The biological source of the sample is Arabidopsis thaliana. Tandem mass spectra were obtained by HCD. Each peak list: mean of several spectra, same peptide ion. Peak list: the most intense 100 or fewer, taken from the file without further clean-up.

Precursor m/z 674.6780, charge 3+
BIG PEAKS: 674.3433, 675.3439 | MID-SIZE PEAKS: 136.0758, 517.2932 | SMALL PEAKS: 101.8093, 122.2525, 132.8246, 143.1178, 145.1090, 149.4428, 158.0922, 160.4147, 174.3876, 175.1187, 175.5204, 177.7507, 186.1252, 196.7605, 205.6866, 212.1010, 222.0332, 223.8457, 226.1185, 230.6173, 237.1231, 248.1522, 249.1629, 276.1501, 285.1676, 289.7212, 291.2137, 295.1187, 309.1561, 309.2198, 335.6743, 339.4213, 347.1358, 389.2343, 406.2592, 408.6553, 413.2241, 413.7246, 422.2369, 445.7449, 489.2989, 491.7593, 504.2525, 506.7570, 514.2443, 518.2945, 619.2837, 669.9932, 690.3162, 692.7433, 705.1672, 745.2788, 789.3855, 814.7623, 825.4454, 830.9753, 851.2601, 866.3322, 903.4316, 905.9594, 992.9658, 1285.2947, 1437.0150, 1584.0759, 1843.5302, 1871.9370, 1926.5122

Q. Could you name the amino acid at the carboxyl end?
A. R (arginine).

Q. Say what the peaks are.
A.
Imm-Y	136.0758
tag ion	145.1090
y1-NH3+	158.0922
y1+	175.1187
int QP	226.1185
a1+	248.1522
b1+	276.1501
y3-H2O+	285.1676
b2+	389.2343
a3+	489.2989
y5+	504.2525
b3+	517.2932
b3+ 13C	518.2945
y6+	619.2837
y7+	690.3162
y8+	789.3855
b6-H2O+	825.4454
y9+	903.4316

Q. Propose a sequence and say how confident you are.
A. {"(+144.10)-MIQPQTYLNVADNSGAR": 0.99}

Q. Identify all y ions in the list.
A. y1, y5, y6, y7, y8 and y9.